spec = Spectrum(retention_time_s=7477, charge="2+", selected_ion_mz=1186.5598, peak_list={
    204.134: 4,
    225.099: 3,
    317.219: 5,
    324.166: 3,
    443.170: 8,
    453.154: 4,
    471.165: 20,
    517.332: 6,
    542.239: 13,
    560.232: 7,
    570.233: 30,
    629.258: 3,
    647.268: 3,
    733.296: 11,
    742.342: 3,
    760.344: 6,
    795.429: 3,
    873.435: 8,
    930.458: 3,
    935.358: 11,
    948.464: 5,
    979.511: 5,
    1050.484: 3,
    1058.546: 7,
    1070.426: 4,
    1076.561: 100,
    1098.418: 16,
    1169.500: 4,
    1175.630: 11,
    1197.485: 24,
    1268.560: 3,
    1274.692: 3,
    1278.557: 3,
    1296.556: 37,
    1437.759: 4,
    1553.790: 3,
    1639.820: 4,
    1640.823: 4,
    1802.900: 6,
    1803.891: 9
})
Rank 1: MDSHVYSDYVVPPSYDSLLGK 99%
Mass error: +0.4 ppm
Bonds covered: 12 of 20
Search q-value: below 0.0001
Precursor neutral mass: 2371.105 Da
Order not shown by the fragments: M1-H4, S7-D8, P13-S14, Y15-D16, S17-L18, G20-K21
Peak annotations: 204.134 [y2+], 225.099 [int SH], 317.219 [y3+], 324.166 [int SHV], 443.170 [a4+], 453.154 [b4-H2O+], 471.165 [b4+], 517.332 [y5+], 542.239 [a5+], 560.232 [int PPSYD], 570.233 [b5+], 647.268 [int PPSYDS], 733.296 [b6+], 795.429 [y7+], 935.358 [b8+], 979.511 [y9+], 1058.546 [y10-H2O+], 1070.426 [a9+], 1076.561 [y10+], 1098.418 [b9+], 1175.630 [y11+], 1197.485 [b10+], 1268.560 [a11+], 1274.692 [y12+], 1296.556 [b11+], 1437.759 [y13+], 1639.820 [y15+], 1640.823 [y15+ M+1]

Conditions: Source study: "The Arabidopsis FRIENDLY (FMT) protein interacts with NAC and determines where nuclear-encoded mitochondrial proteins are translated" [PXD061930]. Species of origin: Arabidopsis thaliana. The sample: material: seedlings; time: 8 days growth, 6 h biotin labelling; medium: liquid medium; extract: streptavidin-purified biotinylated proteins, on-bead trypsin digest. Enzyme: trypsin. These spectra were measured on Q Exactive Plus.